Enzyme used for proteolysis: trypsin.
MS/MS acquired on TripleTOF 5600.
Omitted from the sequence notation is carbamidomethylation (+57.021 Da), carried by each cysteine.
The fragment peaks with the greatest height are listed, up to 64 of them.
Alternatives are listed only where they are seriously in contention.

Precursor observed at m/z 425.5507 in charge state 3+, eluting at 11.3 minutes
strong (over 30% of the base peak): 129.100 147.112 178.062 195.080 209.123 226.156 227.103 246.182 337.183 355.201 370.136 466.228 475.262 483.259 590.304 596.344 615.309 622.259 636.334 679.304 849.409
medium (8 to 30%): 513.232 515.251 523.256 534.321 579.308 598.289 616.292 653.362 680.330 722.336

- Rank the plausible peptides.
  KPEQLGM(+15.99)NDVK 99%

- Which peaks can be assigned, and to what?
  y1 at 147.112, b2 at 226.156, internal PE at 227.103, y2 at 246.182, b3-H2O at 337.183, b3 at 355.201, b4-NH3 at 466.228, b4 at 483.259, b5-NH3 at 579.308, b5 at 596.344, y6-CH4SO at 615.309, b6-NH3 at 636.334, b6 at 653.362, y6 at 679.304

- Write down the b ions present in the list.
  b2, b3, b4, b5 and b6.

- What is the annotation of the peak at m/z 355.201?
  For m/z 355.201, the assignment is b3: the first 3 residues (KPE), charge 1+.